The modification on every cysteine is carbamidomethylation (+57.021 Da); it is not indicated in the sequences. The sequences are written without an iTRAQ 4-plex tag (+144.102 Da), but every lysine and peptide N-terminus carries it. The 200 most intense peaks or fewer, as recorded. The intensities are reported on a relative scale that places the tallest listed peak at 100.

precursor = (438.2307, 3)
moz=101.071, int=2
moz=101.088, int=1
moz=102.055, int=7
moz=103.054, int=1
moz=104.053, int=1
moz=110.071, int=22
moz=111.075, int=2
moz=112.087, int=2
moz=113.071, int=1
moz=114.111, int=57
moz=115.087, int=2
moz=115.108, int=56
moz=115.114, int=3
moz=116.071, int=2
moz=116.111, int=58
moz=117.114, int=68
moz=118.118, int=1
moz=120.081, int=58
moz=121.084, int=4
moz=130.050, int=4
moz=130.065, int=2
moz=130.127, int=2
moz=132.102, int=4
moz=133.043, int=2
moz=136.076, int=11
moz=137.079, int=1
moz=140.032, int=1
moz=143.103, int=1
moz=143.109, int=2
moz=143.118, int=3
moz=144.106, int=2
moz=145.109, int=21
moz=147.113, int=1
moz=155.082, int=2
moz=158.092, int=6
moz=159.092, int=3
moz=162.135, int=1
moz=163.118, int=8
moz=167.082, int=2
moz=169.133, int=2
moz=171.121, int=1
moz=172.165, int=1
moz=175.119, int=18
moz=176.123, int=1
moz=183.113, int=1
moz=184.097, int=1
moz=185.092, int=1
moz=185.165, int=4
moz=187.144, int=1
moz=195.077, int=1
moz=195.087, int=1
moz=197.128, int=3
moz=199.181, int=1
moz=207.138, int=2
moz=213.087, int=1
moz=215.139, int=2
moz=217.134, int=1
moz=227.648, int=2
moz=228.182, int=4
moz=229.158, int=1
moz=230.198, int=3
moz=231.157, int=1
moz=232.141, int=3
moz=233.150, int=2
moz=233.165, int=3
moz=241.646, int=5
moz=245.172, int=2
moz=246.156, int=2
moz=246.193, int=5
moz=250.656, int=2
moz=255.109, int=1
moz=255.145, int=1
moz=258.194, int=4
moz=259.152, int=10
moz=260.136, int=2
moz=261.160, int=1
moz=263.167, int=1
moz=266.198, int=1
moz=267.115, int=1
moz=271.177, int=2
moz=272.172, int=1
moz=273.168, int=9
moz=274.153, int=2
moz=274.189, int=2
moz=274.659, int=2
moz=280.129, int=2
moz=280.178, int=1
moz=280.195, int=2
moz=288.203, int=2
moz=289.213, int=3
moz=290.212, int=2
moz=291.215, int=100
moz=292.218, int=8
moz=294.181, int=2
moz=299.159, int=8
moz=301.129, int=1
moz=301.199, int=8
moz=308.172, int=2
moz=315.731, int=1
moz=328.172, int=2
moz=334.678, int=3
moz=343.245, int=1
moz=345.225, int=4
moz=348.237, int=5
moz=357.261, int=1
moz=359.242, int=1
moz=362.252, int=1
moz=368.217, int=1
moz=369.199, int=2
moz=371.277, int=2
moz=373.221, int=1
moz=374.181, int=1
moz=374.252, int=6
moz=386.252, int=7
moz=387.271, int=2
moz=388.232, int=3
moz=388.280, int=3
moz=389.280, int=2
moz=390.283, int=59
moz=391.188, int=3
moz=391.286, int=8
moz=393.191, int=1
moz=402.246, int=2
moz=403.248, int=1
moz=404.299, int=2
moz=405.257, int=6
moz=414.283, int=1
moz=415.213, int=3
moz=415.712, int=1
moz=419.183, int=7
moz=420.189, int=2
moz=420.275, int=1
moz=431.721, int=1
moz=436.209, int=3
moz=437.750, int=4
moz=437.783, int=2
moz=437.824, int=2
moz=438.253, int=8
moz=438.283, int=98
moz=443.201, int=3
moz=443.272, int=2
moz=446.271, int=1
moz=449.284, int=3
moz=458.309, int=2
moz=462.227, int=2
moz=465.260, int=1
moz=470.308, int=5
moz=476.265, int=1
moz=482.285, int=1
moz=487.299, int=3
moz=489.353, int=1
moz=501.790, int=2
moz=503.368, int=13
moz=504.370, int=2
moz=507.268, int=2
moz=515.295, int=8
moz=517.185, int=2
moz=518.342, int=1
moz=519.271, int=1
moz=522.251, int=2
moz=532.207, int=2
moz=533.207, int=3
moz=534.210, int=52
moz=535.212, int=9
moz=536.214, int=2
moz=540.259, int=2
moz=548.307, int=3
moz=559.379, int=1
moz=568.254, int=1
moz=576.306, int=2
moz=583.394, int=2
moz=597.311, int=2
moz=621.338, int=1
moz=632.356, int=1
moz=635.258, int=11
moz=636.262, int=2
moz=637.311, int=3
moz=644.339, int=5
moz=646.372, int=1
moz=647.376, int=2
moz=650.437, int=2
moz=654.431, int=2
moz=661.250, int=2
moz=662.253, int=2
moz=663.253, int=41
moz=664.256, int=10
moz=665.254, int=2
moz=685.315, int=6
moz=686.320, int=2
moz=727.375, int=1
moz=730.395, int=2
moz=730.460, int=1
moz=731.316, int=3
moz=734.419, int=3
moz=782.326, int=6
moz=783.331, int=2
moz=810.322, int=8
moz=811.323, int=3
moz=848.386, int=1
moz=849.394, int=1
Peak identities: y1 +K at 291.215, y2 +V at 390.283, y3 +L at 503.368, y4 +F at 650.437, b1 +N at 259.152, b2 +C at 419.183, b3 +D at 534.210, b4 +E at 663.253, b5 +F at 810.322, y1-NH3 at 274.189, b3-NH3 at 517.185, a1 at 231.157, a2 at 391.188, a4 at 635.258, a5 at 782.326, int(FL-CO) at 233.165, int(FL) at 261.160, Imm-E at 102.055, Imm-F at 120.081, Imm-C(cam) at 133.043, whole tag at 145.109, reporter ion at 114.111, reporter ion at 115.108, reporter ion at 115.114, reporter ion at 116.111, reporter ion at 117.114, reporter ion iso1 at 118.118, Imm-F iso1 at 121.084, y1 iso1 at 292.218, y2 iso1 at 391.286, b2 iso1 at 420.189, y3 iso1 at 504.370, b3 iso1 at 535.212, b3 iso2 at 536.214, a4 iso1 at 636.262, b4 iso1 at 664.256, b4 iso2 at 665.254, a5 iso1 at 783.331, b5 iso1 at 811.323
Peptide: NCDEFLVK
Probability: 0.99
Formula: C52[13C]6H93N13[15N]2O17S
Calculated mass: 1311.6737 Da
Error: -2.6 ppm
Explained intensity: 58%
Source protein: Cytoplasmic aconitate hydratase (Aco1, P28271)
Protein's organism: Mus musculus
Observed mass: 1311.670 Da
Residues the ladder does not order: none

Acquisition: Sample: Mus musculus. Digested with trypsin. Measured on Q Exactive.